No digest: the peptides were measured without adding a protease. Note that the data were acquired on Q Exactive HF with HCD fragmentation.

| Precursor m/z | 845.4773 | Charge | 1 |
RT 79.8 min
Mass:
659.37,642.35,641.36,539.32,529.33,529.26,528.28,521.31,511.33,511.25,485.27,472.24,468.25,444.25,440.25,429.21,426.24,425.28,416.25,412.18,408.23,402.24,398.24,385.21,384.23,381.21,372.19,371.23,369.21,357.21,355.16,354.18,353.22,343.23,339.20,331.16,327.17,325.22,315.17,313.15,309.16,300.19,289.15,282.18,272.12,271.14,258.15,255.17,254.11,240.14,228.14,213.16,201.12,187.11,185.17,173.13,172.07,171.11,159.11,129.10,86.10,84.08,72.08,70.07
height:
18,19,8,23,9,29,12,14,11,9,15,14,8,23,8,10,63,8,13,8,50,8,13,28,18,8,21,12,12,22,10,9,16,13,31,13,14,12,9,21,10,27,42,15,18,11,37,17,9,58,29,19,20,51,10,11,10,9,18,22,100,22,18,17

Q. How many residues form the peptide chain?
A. It contains 9 residues.

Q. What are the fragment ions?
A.
y3 +NGV 289.15
y4 +L 402.24
y7 +IGS 659.37
b2 +SV 187.11
b3 +I 300.19
b4 +G 357.21
b5 +S 444.25
y3-H2O 271.14
y4-H2O 384.23
y4-NH3 385.21
y5-NH3 472.24
y6-H2O 528.28
y6-NH3 529.26
y7-H2O 641.36
y7-NH3 642.35
b4-H2O 339.20
b5-H2O 426.24
b6-H2O 539.32
a2 159.11
a5 416.25
int IG 171.11
int NG 172.07
int SL-CO 173.13
int VI-CO 185.17
int SL 201.12
int VI 213.16
int LN 228.14
int IGS-H2O 240.14
int IGS 258.15
int SLN 315.17
int IGSL 371.23
int GSLN 372.19
immonium V 72.08
immonium L/I 86.10

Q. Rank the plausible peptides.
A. SVIGSLNGV (secure, 99%)

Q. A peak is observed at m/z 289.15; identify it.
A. The ion y3 gives the peak at m/z 289.15; it corresponds to the last 3 residues (NGV), charge 1+.

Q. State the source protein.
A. Protein fuzzy homolog (FUZ, Q9BT04), residues 41 to 49.

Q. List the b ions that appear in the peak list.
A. b2, b3, b4 and b5.

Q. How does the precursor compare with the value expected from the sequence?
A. Calculation gives m/z 845.4727, hence an error of +5.4 ppm.